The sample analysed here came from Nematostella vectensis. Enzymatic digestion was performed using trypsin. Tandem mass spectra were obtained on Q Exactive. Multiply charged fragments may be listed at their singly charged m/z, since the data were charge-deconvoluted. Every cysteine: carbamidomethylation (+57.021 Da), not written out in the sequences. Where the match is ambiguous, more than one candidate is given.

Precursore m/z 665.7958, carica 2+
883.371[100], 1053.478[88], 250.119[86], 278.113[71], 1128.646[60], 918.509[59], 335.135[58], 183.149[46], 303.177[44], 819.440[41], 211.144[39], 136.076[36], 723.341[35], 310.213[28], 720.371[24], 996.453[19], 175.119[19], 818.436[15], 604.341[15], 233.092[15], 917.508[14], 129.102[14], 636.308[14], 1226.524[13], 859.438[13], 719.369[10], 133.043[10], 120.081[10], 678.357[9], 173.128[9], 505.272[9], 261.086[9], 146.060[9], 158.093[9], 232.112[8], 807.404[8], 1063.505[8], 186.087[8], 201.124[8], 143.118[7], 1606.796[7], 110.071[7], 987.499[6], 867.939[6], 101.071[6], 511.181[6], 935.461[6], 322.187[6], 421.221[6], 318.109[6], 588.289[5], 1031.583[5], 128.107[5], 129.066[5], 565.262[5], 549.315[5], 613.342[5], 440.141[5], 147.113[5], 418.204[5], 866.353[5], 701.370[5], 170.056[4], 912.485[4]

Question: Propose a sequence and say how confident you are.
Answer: NYGICSAFDGAR (99%)

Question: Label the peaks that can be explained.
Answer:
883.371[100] [y8], 1053.478[88] [y10], 250.119[86] [a2], 278.113[71] [b2], 1128.646[60] [?], 918.509[59] [?], 335.135[58] [b3], 183.149[46] [?], 303.177[44] [y3], 819.440[41] [?], 211.144[39] [?], 136.076[36] [immonium Y], 723.341[35] [y7], 310.213[28] [?], 720.371[24] [?], 996.453[19] [y9], 175.119[19] [y1], 818.436[15] [?], 604.341[15] [?], 233.092[15] [?], 917.508[14] [?], 129.102[14] [?], 636.308[14] [y6], 1226.524[13] [?], 859.438[13] [?], 719.369[10] [?], 133.043[10] [immonium C(cam)], 120.081[10] [immonium F], 678.357[9] [?], 173.128[9] [?], 505.272[9] [?], 261.086[9] [b2-NH3], 146.060[9] [?], 158.093[9] [y1-NH3], 232.112[8] [?], 807.404[8] [?], 1063.505[8] [?], 186.087[8] [?], 201.124[8] [?], 143.118[7] [?], 1606.796[7] [?], 110.071[7] [?], 987.499[6] [?], 867.939[6] [?], 101.071[6] [internal GA-CO], 511.181[6] [?], 935.461[6] [?], 322.187[6] [?], 421.221[6] [?], 318.109[6] [b3-NH3], 588.289[5] [?], 1031.583[5] [?], 128.107[5] [?], 129.066[5] [internal GA], 565.262[5] [?], 549.315[5] [?], 613.342[5] [?], 440.141[5] [?], 147.113[5] [?], 418.204[5] [y4], 866.353[5] [y8-NH3], 701.370[5] [?], 170.056[4] [?], 912.485[4] [?]

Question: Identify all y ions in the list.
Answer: y1, y3, y4, y6, y7, y8, y9 and y10.

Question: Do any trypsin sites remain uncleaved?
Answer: No, none.

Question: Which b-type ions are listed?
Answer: b2 and b3.